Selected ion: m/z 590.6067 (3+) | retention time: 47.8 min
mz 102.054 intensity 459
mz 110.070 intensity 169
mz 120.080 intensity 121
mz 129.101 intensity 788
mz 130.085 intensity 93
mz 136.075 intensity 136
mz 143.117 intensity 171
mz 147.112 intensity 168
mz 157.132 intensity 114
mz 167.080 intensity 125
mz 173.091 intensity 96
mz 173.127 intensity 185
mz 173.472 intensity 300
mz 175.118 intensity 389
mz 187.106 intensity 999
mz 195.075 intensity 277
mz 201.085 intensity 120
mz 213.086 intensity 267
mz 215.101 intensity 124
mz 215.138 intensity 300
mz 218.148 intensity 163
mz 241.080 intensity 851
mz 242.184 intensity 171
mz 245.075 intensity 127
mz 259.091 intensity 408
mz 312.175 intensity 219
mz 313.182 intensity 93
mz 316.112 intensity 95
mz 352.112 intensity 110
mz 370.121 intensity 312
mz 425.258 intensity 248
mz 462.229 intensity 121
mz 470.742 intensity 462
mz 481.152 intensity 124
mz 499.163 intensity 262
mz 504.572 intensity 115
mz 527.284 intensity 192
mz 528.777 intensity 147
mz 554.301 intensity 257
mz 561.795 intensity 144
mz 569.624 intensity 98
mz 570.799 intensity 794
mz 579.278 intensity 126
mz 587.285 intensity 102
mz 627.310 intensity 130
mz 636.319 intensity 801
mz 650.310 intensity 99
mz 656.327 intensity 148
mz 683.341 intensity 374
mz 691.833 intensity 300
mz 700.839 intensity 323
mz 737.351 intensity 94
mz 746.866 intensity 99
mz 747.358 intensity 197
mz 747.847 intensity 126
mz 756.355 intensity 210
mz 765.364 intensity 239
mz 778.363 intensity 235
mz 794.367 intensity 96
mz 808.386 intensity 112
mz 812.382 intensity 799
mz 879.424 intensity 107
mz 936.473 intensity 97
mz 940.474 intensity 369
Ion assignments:
175.12 y1+ +R
312.18 y2+ +H
425.26 y3+ +L
554.30 y4+ +E
683.34 y5+ +E
812.38 y6+ +E
940.47 y7+ +K
470.74 y7++
527.28 y8++ +L
570.80 y9++ +S
636.32 y10++ +M
700.84 y11++ +E
765.36 y12++ +E
241.08 b2+ +(-17.03)-QE
370.12 b3+ +E
499.16 b4+ +E
794.37 y6-H2O+
462.23 y7-NH3++
561.80 y9-H2O++
627.31 y10-H2O++
691.83 y11-H2O++
756.36 y12-H2O++
352.11 b3-H2O+
481.15 b4-H2O+
213.09 a2+
242.18 int LK
259.09 int EE
102.05 imm. E
110.07 imm. H
ID: (-17.03)-QEEEMSLKEEELHR
ID confidence: near certain, 99%
Modified residues: cyclisation to pyroglutamate on the N-terminus; Explained intensity: 60%; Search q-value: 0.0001; From protein: Myosin-11-like isoform X1 (ROHU_015601, A0A498NNZ3); Protein positions: 726-739; Order not shown by the fragments: Q1-E2

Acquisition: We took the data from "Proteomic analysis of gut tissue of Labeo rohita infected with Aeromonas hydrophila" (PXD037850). The sample was taken from Labeo rohita. Recorded for this sample: material: intestine tissue; treatment: vehicle (PBS injection); time: 48 hours post infection. The proteins underwent trypsin digestion. Instrument: Orbitrap Fusion; fragmentation: HCD.